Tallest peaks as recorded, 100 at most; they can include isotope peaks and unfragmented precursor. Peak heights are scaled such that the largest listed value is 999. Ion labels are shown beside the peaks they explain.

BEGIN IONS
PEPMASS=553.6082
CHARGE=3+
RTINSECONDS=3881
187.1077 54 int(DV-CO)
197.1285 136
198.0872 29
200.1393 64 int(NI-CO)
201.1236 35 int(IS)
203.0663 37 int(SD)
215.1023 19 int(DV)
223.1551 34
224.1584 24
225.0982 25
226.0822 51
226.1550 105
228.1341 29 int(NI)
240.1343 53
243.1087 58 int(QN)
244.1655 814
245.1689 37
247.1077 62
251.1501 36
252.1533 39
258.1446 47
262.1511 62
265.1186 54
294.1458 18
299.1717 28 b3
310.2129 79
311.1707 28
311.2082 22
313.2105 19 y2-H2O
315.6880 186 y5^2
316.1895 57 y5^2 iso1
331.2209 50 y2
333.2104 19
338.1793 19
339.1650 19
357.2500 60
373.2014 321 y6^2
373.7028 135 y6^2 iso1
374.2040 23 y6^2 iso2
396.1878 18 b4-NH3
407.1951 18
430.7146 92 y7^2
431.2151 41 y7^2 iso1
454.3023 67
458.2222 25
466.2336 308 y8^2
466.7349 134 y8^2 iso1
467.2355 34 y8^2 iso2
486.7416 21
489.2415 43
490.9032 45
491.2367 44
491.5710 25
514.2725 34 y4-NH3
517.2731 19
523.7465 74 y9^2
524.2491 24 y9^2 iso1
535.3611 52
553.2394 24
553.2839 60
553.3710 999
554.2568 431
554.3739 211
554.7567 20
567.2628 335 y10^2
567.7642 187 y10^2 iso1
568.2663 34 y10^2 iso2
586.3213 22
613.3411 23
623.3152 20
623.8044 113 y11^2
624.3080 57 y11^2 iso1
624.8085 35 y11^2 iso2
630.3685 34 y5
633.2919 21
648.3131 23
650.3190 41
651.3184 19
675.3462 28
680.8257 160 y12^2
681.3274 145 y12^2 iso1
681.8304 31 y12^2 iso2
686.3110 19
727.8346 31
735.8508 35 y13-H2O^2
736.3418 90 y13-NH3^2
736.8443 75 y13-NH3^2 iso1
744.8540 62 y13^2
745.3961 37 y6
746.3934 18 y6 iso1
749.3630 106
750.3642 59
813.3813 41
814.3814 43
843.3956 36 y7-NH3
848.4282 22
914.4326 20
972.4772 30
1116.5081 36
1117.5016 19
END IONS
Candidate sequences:
#1 GLQNISDAN[+0.9840]DVAERR | 99%
Modified residues: deamidation on N9
Molecular formula: C66H111N23O27
Share of listed intensity explained: 42%
Bonds covered: 10 of 14
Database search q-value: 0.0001
Precursor neutral mass: 1657.803 Da
Order not shown by the fragments: G1-L2, V11-E13

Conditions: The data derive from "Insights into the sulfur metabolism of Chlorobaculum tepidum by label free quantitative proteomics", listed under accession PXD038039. The biological material was derived from Chlorobaculum tepidum TLS. Experimental condition: material: whole cell lysate; time: 20 hours post incubation. Proteins were subjected to digestion with trypsin. Fragmented using HCD.